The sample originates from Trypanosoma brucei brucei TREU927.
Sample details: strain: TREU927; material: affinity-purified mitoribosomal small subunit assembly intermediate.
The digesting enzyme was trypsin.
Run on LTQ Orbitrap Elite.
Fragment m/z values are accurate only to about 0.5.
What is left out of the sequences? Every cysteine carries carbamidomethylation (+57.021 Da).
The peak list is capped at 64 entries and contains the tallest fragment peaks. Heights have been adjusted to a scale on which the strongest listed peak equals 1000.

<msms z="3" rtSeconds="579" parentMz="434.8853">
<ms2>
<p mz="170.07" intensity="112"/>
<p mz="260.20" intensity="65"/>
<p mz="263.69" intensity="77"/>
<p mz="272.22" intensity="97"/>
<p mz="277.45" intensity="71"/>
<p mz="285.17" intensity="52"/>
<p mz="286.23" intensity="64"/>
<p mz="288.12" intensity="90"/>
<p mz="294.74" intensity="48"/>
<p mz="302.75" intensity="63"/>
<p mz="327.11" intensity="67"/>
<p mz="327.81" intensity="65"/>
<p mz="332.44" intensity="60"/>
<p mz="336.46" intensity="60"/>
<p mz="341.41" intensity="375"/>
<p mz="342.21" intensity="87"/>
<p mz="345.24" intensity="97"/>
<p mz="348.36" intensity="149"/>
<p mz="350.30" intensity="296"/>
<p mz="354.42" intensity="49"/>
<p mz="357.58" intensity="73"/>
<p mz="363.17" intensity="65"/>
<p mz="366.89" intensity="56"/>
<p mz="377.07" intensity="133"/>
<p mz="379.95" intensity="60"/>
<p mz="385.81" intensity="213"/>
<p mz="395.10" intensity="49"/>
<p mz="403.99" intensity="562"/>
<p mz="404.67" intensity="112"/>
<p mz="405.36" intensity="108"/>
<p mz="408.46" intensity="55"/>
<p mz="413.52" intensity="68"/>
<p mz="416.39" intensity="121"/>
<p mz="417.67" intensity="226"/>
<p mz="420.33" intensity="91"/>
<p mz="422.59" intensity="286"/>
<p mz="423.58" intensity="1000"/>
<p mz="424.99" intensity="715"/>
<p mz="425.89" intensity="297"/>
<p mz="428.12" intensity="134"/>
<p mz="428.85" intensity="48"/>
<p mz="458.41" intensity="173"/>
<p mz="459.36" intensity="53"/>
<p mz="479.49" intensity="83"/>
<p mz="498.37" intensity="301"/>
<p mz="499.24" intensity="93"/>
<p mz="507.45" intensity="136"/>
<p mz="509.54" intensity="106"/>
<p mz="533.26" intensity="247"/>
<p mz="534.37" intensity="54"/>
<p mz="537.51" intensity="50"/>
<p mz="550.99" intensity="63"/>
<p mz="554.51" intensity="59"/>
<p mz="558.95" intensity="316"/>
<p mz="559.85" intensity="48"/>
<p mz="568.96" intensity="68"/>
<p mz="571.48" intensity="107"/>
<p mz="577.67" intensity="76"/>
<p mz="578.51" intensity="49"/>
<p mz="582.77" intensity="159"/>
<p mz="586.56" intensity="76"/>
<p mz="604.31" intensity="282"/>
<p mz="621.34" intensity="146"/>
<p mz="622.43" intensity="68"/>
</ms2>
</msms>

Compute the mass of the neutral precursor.
Multiplying (m/z − 1.00728) by 3 gives a neutral mass of 1301.634 Da.

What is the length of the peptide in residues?
10 amino acid residues.

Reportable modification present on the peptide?
None to report.

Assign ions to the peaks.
{"y3": 403.99, "y4": 533.26, "y5": 604.31, "y5^2": 302.75, "y9^2": 558.95, "b4": 571.48, "b5^2": 350.30, "b6^2": 385.81, "b5-H2O^2": 341.41, "y4 isotope": 534.37}

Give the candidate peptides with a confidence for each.
WRVEQAEQEK, fairly confident

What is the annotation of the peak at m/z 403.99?
What appears at m/z 403.99 is y3, namely the last 3 residues (QEK), charge 1+.